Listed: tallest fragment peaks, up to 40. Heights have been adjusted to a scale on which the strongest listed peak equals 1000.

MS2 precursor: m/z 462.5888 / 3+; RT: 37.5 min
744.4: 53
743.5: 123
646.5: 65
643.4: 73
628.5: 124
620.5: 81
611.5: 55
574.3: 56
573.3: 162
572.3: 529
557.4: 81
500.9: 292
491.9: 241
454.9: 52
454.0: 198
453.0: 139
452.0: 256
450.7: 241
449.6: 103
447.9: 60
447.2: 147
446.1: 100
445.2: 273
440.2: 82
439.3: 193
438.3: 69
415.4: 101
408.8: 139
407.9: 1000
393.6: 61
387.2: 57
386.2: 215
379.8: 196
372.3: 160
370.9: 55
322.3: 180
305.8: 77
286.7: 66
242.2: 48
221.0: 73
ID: KLTITADADAPAAK
Probability correct: 0.90
Elemental formula: C60H104N16O21
Theoretical neutral mass: 1384.7562 Da
Error: -8.4 ppm
Share of listed intensity explained: 65%
Bond coverage: 6 of 13
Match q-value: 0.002
Termini: one end was not made by the enzyme
Order taken from the database: K1-L2, T3-T5, D9-A10, P11-K14
Ions assigned: 386.2 y4, 572.3 y6, 286.7 y6²⁺, 643.4 y7, 322.3 y7²⁺, 379.8 y8²⁺, 415.4 y9²⁺, 242.2 b2, 557.4 b5, 628.5 b6, 743.5 b7, 372.3 b7²⁺, 407.9 b8²⁺, 500.9 b10²⁺, 370.9 y8-H2O²⁺, 438.3 b4-H2O, 491.9 b10-H2O²⁺, 439.3 y5-H2O or b4-NH3, 620.5 b13²⁺ or y13-H2O²⁺, 387.2 y4 13C, 573.3 y6 13C, 744.4 b7 13C

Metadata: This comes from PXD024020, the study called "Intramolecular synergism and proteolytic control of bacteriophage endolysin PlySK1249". The study's record names Streptococcus agalactiae FSL S3-026 and Streptococcus dysgalactiae subsp. equisimilis SK1249. Protease for the digest: trypsin. Fragment tolerance: 0.5 m/z.